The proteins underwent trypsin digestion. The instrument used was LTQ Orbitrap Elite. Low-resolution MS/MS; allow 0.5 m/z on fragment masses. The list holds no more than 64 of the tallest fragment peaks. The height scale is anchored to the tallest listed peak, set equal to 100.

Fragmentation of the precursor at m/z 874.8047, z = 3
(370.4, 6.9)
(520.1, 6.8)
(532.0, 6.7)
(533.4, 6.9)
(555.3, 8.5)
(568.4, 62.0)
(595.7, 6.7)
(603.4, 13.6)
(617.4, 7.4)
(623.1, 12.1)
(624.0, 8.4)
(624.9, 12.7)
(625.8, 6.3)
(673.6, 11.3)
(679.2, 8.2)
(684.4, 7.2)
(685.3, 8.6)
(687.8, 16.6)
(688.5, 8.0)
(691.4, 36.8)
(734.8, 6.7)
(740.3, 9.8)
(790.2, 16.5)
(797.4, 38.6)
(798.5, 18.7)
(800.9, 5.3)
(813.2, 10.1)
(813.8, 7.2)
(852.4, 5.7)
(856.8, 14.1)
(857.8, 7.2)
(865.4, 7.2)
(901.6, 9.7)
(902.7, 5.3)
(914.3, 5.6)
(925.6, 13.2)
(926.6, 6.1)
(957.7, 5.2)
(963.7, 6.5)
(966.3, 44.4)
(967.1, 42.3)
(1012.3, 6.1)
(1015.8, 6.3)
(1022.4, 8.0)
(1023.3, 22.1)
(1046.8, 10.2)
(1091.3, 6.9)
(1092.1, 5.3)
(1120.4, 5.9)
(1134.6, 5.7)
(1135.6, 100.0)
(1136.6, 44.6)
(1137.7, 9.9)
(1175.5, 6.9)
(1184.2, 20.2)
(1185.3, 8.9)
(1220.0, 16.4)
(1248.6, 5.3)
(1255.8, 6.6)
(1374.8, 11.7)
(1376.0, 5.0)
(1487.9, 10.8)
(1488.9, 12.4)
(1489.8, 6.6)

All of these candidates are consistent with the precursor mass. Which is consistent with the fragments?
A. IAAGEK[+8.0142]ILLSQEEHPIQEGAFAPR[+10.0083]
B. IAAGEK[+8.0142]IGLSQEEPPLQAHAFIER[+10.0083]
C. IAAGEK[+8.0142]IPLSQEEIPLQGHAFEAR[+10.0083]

IAAGEK[+8.0142]IPLSQEEIPLQGHAFEAR[+10.0083], candidate C. Number of matched b and y ions: 8 for A, 7 for B and 22 for C.

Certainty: very high
Identified fragments: 568.4 y10++, 603.4 y5, 624.9 y11++, 679.2 b13-H2O++, 687.8 b13++, 691.4 b7, 740.3 y6, 790.2 y21+++ or b22+++, 797.4 y7, 798.5 y7 isotope, 852.4 y15-H2O++, 901.6 b9, 902.7 b9 isotope, 925.6 y8, 926.6 y8 isotope, 957.7 y17-H2O++, 966.3 y17++, 1023.3 y18++, 1091.3 y19++, 1135.6 y10, 1136.6 y10 isotope, 1184.2 y21++ or b22++, 1220.0 y22++ or b23++, 1248.6 y11, 1374.8 b13, 1376.0 b13 isotope, 1487.9 b14